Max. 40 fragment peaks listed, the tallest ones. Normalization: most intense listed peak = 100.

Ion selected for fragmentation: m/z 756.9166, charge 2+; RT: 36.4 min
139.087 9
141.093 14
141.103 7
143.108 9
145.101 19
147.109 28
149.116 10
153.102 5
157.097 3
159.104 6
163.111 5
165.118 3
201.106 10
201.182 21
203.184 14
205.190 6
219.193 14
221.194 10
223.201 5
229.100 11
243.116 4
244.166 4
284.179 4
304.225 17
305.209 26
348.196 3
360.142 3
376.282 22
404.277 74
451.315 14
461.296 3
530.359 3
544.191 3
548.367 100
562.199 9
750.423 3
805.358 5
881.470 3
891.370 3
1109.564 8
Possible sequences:
1) [+304.2054]-VPMMSDPK[+304.2054]	confident
PTMs: an iTRAQ 8-plex tag on the N-terminus and an iTRAQ 8-plex tag on K8; Elemental formula: C52[13C]14H113N15[15N]2O18S2; Monoisotopic mass: 1511.8301 Da; Mass error: -7.6 ppm; Share of listed intensity explained: 55%; Precursor neutral mass: 1511.819 Da; Stretches of unproven order: P2-M3, S5-D6
Identified fragments: 548.367 = y2, 404.277 = b1, 305.209 = whole tag, 376.282 = a1, 451.315 = y1, 229.100 = PM internal, 201.106 = PM-CO internal, 562.199 = PMMSD internal, 1109.564 = y7, 530.359 = y2-H2O, 881.470 = y5, 750.423 = y4

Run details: Organism: Capra hircus. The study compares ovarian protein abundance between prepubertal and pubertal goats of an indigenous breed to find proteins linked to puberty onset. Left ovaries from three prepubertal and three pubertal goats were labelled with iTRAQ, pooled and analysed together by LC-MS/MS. Sample conditions: strain: Anhui white goat; material: ovary; itraq mix: prepubertal and pubertal ovaries. Protein digestion was performed with trypsin. Spectrometer: Q Exactive HF.